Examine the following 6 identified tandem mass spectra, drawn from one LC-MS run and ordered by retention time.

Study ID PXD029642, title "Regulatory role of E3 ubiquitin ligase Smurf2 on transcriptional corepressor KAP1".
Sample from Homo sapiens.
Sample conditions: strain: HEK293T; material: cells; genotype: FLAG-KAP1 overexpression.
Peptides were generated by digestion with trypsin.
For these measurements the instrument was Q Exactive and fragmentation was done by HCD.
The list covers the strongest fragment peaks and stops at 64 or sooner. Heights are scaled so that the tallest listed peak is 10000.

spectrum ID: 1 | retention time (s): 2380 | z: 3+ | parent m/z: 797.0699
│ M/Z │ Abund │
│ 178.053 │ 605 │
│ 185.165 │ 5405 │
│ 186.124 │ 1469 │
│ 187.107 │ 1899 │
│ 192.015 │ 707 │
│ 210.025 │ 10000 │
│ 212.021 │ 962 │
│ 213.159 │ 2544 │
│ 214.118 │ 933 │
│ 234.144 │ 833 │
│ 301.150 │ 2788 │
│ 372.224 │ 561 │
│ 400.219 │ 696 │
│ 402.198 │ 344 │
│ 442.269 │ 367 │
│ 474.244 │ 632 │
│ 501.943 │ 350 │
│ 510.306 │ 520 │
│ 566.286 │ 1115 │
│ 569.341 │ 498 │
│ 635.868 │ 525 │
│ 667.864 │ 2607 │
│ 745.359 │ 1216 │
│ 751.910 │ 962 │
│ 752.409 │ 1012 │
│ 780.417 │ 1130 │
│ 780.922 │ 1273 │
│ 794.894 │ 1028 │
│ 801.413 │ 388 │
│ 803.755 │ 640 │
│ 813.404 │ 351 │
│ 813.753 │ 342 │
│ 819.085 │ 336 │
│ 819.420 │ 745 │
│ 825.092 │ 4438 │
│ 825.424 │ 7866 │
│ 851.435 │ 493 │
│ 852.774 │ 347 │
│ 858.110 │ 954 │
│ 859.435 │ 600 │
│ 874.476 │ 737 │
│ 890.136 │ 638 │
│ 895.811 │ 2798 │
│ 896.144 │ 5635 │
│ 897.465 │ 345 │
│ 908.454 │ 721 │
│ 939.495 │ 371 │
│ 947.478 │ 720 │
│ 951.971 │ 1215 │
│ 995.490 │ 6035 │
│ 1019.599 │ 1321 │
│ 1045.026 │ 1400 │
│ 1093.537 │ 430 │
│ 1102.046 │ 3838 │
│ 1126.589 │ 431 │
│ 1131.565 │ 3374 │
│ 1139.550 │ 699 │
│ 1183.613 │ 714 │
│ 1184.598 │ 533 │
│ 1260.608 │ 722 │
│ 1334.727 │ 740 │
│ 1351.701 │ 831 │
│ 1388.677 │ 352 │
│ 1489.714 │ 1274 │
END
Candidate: SVNVSSNLVTQEPSPEETSTKR
Confidence in the match: 0.99
Backbone bonds with an ion: 12 of 21
Observed mass: 2388.188 Da
Assignments:
995.490 → y18++
1102.046 → y20++
1131.565 → y10+
301.150 → b3+
187.107 → b2+
1045.026 → y19++
1489.714 → y13+
745.359 → y13++
951.971 → y17++
566.286 → y10++
794.894 → y14++
1260.608 → y11+
908.454 → y16++
947.478 → y8+
400.219 → b4+
474.244 → y8++
372.224 → a4+
851.435 → y15++
1093.537 → y20-NH3++
801.413 → b8+
442.269 → int LVTQ
1388.677 → y12+
402.198 → int SSNL

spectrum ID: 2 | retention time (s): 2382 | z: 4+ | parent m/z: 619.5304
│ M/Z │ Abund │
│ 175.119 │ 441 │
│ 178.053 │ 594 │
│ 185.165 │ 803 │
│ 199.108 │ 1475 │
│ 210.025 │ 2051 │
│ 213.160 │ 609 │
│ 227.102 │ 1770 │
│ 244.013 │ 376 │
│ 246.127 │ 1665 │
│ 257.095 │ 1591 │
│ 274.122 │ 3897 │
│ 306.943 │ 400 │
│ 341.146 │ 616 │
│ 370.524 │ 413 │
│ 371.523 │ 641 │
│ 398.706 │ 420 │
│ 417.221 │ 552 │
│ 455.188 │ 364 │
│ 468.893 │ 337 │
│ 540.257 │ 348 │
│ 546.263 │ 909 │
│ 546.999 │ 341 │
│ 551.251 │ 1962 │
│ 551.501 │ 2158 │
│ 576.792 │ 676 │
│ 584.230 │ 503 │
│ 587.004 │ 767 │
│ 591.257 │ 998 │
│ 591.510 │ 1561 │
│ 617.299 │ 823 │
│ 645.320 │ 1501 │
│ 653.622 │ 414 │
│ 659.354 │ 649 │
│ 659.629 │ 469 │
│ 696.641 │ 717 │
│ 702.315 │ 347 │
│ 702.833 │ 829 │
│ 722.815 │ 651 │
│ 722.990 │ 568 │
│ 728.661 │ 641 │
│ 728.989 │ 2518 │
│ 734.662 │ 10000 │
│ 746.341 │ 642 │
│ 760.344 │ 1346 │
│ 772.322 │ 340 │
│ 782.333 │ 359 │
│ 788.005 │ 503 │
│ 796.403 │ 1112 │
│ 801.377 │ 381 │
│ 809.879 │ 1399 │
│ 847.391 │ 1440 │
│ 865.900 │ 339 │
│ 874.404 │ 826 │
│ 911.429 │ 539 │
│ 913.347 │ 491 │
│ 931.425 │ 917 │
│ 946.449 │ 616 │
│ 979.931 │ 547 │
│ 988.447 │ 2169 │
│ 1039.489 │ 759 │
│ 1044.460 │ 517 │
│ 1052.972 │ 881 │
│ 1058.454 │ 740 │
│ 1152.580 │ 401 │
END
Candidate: IC[+57.0215]PENNEVDDHLQDHLENQR
Confidence in the match: 0.99
Backbone bonds with an ion: 18 of 19
Observed mass: 2474.092 Da
Assignments:
734.662 → y18+++
274.122 → b2+
988.447 → y16++
551.501 → y18++++ iso1
551.251 → y18++++
227.102 → int PE
246.127 → a2+
591.510 → y19++++ iso1
645.320 → y10++
199.108 → int PE-CO
809.879 → y13++
760.344 → y12++
796.403 → y6+
591.257 → y19++++
931.425 → y15++
546.263 → y4+
1052.972 → y17++
702.833 → y11++
874.404 → y14++
1039.489 → y8+
576.792 → y9++
659.354 → y5+
341.146 → int PEN
417.221 → y3+
979.931 → y16-NH3++
911.429 → y7+
1044.460 → y17-NH3++
584.230 → int PENNE
788.005 → y19+++
175.119 → y1+
398.706 → y6++
1152.580 → y9+
801.377 → y13-NH3++
455.188 → int PENN
540.257 → y13+++
702.315 → y17+++
865.900 → y14-NH3++
468.893 → y11+++

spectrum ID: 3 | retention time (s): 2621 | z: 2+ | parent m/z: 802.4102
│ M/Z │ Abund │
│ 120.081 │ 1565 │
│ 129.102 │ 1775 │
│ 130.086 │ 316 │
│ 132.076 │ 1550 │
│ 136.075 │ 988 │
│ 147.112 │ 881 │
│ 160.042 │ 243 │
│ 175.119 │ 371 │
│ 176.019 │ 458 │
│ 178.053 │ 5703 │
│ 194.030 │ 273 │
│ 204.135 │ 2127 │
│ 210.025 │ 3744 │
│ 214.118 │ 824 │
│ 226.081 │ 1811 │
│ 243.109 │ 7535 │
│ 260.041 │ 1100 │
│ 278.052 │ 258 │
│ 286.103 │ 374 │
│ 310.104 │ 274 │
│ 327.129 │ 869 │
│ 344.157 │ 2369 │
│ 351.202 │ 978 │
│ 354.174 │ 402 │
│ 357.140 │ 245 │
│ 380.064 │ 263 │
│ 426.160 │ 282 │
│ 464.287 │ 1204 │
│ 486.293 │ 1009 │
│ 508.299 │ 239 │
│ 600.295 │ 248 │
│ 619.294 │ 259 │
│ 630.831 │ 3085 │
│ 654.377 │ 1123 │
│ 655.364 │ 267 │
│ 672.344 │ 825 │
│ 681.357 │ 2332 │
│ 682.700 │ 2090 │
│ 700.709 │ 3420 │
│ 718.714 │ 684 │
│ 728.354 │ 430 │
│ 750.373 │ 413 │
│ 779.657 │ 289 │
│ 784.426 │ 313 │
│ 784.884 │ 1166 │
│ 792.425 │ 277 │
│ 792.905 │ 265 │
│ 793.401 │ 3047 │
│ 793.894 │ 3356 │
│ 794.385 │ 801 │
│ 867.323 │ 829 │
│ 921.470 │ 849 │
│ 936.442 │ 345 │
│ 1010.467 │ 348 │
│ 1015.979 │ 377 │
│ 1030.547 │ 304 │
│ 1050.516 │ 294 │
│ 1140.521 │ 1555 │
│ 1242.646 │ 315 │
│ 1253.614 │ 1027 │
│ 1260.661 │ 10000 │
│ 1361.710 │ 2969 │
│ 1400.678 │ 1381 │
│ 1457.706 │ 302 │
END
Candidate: NQTPIEERGDLFGK
Confidence in the match: 0.99
Backbone bonds with an ion: 9 of 13
Observed mass: 1602.806 Da
Assignments:
1260.661 → y11+
243.109 → b2+
793.894 → prec-NH3++
630.831 → y11++
793.401 → prec-H2O++
1361.710 → y12+
344.157 → b3+
681.357 → y12++
204.135 → y2+
226.081 → b2-NH3+
129.102 → y1-H2O+
120.081 → imm. F
1140.521 → b10+
1400.678 → b12+
464.287 → y4+
1253.614 → b11+
351.202 → y3+
147.112 → y1+
327.129 → b3-NH3+
921.470 → y8+
672.344 → y12-H2O++
130.086 → y1-NH3+
1242.646 → y11-H2O+
1457.706 → b13+
1050.516 → y9+
792.425 → y7+

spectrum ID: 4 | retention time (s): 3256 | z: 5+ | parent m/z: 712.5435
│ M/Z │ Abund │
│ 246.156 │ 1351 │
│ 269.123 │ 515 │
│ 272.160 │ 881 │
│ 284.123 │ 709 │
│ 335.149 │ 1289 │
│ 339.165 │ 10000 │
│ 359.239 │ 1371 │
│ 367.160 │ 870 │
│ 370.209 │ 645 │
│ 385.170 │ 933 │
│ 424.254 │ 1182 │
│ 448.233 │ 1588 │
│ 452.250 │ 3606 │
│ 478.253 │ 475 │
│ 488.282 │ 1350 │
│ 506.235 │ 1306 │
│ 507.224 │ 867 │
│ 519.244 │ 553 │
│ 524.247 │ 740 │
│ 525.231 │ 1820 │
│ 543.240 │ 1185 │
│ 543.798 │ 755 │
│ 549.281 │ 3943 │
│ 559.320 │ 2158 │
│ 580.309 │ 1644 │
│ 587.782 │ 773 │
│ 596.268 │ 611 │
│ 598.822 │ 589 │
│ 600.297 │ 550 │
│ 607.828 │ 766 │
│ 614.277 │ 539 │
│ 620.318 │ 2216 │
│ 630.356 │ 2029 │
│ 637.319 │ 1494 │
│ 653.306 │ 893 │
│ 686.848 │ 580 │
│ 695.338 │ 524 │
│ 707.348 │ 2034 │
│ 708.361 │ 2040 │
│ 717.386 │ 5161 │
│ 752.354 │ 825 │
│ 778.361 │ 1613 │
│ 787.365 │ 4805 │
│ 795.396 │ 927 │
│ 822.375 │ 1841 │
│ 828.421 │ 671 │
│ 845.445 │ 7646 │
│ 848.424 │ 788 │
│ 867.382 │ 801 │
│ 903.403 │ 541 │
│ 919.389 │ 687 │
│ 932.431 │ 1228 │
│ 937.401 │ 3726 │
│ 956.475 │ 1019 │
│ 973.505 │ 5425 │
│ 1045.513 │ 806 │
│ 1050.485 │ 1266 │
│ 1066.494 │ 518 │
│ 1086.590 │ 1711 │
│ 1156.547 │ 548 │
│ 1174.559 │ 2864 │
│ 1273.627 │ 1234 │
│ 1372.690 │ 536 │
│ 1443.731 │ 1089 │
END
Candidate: LASPSGSTSSGLEVVAPEGTSAPGGGPGTLDDSATIC[+57.0215]R
Confidence in the match: 0.90
Backbone bonds with an ion: 18 of 37
Observed mass: 3557.681 Da
Assignments:
787.365 → y16++
549.281 → y4+
937.401 → y8+
1174.559 → b13+
620.318 → y5+
707.348 → y6+
822.375 → y7+
778.361 → y16-H2O++
448.233 → y3+
335.149 → y2+
1050.485 → y9+
1273.627 → b14+
932.431 → b11+
543.240 → int PEGTSA
1443.731 → b16+
385.170 → int PEGT
653.306 → y12++
272.160 → b3+
1045.513 → b12+
284.123 → int PEG
919.389 → y8-H2O+
596.268 → y11-NH3++
600.297 → b7+
1156.547 → b13-H2O+
1372.690 → b15+
269.123 → int PGGG

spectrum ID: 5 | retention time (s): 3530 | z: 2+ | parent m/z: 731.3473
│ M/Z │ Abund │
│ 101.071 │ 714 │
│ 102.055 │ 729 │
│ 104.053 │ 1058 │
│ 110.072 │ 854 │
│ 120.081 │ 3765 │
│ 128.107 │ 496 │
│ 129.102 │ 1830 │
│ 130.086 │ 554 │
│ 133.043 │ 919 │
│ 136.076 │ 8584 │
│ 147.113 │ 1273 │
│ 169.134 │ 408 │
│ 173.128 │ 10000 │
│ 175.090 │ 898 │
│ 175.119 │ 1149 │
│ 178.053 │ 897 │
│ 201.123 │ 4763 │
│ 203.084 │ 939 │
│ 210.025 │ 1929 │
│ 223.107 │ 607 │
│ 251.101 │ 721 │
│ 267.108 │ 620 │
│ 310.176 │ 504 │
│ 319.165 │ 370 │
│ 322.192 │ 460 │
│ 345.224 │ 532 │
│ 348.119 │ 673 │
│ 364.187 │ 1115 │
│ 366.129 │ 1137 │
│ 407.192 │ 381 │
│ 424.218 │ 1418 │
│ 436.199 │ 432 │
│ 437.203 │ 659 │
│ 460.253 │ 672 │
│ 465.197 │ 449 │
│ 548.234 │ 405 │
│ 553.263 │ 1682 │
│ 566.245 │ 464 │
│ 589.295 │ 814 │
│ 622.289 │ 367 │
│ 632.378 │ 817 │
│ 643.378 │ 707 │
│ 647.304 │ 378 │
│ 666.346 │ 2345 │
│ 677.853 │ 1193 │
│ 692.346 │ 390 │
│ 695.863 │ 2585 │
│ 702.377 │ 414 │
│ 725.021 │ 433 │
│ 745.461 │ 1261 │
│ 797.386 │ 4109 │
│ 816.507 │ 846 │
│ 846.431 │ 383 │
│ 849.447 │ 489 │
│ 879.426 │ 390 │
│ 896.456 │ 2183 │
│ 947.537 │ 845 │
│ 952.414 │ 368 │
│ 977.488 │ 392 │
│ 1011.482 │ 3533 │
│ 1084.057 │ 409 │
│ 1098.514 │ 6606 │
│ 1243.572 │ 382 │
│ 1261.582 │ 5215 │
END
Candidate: SLYSDVMLENYK
Confidence in the match: 0.99
Backbone bonds with an ion: 10 of 11
Observed mass: 1460.680 Da
Assignments:
173.128 → a2+
136.076 → imm. Y
1098.514 → y9+
1261.582 → y10+
201.123 → b2+
797.386 → y6+
1011.482 → y8+
666.346 → y5+
896.456 → y7+
129.102 → y1-H2O+
553.263 → y4+
424.218 → y3+
147.113 → y1+
366.129 → int YSD
364.187 → b3+
104.053 → imm. M
102.055 → imm. E
251.101 → int YS
348.119 → int YSD-H2O
223.107 → int YS-CO
130.086 → y1-NH3+
310.176 → y2+
566.245 → b5+
465.197 → int YSDV
548.234 → b5-H2O+
879.426 → y7-NH3+
1243.572 → y10-H2O+
407.192 → y3-NH3+
647.304 → b6-H2O+
622.289 → y10-H2O++

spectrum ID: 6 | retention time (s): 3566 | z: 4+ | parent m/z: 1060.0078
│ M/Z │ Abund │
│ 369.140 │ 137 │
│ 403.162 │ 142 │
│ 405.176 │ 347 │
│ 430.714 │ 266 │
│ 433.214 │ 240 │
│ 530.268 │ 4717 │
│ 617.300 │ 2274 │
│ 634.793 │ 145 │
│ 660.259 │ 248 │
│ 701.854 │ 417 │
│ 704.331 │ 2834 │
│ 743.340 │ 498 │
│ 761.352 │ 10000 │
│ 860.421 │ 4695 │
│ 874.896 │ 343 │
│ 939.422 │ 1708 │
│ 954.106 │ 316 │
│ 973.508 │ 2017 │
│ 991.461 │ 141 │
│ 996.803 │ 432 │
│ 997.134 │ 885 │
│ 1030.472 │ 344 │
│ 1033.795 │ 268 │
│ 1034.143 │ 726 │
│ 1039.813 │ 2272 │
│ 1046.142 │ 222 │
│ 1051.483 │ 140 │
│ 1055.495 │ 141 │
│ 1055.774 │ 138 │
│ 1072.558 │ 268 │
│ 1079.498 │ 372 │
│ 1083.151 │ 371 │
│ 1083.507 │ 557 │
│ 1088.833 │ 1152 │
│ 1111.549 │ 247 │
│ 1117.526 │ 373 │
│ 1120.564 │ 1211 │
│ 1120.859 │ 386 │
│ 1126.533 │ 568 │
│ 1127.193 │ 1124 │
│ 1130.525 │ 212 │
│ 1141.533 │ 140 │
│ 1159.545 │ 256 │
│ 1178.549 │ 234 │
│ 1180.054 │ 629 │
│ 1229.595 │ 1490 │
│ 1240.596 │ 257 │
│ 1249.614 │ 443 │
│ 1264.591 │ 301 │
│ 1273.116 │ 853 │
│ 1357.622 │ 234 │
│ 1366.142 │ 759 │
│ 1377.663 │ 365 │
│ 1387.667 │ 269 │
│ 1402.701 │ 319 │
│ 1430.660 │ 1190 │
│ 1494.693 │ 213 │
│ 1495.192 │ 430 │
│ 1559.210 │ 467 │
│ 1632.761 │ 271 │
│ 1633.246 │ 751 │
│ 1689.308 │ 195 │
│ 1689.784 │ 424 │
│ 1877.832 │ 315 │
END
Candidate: TPPPRPSPLEAGSDGC[+57.0215]EEPKQQVSWEQEFLVGSSPGGSGR
Confidence in the match: 0.90
Backbone bonds with an ion: 17 of 39
Observed mass: 4236.002 Da
Assignments:
761.352 → y9+
530.268 → y6+
860.421 → y10+
704.331 → y8+
617.300 → y7+
1039.813 → b28+++
973.508 → y11+
939.422 → b18++
1229.595 → b23++
1120.564 → y12+
1430.660 → b26++
1088.833 → b29+++
997.134 → b27+++ iso1
1273.116 → b24++
1366.142 → b25++
1180.054 → b22++
1126.533 → b30+++
743.340 → y9-H2O+
1559.210 → b28++
1249.614 → y13+
996.803 → b27+++
1495.192 → b27++ iso1
701.854 → b14++
1377.663 → y14+
405.176 → int QEF
874.896 → b17++
1402.701 → b14+
954.106 → b26+++
1877.832 → b18+
1264.591 → b24-NH3++
1632.761 → b29++
430.714 → y10++
1159.545 → b31+++
433.214 → y5+
1178.549 → b32+++
1357.622 → b25-NH3++
1494.693 → b27++
1689.308 → b30++
403.162 → int SWE
1055.495 → prec-H2O++++